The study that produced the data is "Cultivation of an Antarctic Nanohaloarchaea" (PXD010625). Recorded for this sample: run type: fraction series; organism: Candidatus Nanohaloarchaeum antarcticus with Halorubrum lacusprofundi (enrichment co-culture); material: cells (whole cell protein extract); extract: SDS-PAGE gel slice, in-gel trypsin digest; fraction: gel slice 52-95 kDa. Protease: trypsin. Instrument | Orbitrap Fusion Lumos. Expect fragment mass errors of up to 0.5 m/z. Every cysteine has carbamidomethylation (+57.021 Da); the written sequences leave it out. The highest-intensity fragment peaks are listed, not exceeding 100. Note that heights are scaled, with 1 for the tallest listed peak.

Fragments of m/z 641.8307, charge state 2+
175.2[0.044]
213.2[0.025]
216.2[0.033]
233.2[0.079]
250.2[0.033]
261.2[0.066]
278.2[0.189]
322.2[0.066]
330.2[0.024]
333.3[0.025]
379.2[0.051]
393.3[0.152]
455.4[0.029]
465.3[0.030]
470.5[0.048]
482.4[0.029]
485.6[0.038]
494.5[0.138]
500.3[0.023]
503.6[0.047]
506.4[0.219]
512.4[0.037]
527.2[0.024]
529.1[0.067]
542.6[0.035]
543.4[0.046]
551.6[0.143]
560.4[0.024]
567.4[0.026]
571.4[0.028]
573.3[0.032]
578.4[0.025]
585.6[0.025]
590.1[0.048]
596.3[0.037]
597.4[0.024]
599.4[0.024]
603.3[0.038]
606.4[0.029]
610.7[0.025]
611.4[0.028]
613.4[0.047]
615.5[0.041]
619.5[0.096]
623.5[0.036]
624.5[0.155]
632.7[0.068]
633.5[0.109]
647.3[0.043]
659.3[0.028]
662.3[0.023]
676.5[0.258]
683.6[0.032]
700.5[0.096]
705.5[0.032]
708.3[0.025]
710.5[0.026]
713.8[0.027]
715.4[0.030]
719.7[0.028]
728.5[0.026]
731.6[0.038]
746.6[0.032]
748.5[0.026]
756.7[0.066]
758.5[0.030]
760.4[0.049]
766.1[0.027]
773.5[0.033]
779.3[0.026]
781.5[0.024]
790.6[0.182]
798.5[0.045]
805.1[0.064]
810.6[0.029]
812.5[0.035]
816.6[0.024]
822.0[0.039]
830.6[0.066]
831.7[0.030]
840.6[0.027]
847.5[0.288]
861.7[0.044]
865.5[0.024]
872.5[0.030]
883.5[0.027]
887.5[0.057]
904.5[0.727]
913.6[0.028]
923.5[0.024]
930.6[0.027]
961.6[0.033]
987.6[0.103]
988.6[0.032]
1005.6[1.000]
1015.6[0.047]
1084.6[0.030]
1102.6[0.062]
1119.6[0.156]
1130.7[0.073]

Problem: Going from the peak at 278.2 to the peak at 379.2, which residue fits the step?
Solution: Observed 101.0, residue mass 101.0, matched to threonine (T).

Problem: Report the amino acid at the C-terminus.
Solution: The residue is arginine (R).

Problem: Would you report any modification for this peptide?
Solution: No, none.

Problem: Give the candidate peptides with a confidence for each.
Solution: YNTGGNGLLAFR (prob. 0.99)

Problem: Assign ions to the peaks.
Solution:
1005.6,y_10
904.5,y_9
847.5,y_8
676.5,y_6
506.4,y_4
278.2,b_2
790.6,y_7
1119.6,y_11
393.3,y_3
551.6,y_11-H2O++
494.5,y_10-H2O++
987.6,y_10-H2O
619.5,y_5
261.2,b_2-NH3
322.2,y_2
1102.6,y_11-NH3
887.5,y_9-NH3
379.2,b_3
760.4,b_8-NH3
175.2,y_1
647.3,b_7-NH3
773.5,y_7-NH3
961.6,b_10
250.2,a_2
465.3,a_5
872.5,b_9-H2O

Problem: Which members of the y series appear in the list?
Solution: y1, y2, y3, y4, y5, y6, y7, y8, y9, y10 and y11.

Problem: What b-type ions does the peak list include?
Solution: b2, b3 and b10.